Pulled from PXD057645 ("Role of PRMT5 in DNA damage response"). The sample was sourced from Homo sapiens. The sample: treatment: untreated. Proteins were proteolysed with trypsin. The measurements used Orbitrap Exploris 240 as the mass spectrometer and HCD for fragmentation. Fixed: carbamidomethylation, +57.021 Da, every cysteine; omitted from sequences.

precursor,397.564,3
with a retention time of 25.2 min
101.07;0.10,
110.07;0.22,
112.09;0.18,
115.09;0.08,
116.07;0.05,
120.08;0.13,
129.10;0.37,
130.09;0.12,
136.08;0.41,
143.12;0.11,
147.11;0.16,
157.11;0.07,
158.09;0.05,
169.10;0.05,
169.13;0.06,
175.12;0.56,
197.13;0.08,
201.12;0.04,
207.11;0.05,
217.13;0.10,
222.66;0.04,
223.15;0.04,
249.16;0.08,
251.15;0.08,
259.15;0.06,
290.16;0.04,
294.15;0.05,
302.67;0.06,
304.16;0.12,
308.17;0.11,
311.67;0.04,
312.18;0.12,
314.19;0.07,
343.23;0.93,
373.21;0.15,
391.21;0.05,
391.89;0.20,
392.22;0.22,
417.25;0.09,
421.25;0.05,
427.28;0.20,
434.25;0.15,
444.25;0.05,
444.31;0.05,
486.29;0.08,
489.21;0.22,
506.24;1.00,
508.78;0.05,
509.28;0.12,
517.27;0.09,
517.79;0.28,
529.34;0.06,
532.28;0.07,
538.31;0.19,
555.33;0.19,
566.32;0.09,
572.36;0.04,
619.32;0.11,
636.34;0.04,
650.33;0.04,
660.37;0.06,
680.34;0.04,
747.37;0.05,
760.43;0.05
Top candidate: RFSDIQIRR [0.99]
Elemental formula: C51H87N19O14
Calculated mass: 1189.6680 Da
Explained intensity: 54%
Bond coverage: 7 of 8
From protein: C-1-tetrahydrofolate synthase, cytoplasmic (MTHFD1, P11586)
Protein positions: 488-496
Precursor neutral mass: 1189.670 Da
Peaks accounted for:
- imm Q, 101.07
- imm R-NH3, 112.09
- imm F, 120.08
- y1-H2O, 157.11
- y1-NH3, 158.09
- y1, 175.12
- y3++, 222.66
- y2-NH3, 314.19
- y5++, 343.23
- b3, 391.21
- prec-NH3+++, 391.89
- prec-NH3+++ isotope, 392.22
- y3-NH3, 427.28
- y7++, 444.25
- y3, 444.31
- b4-NH3, 489.21
- b4, 506.24
- b8++, 508.78
- y8++, 517.79
- y4-NH3, 555.33
- y4, 572.36
- b5, 619.32
- b6, 747.37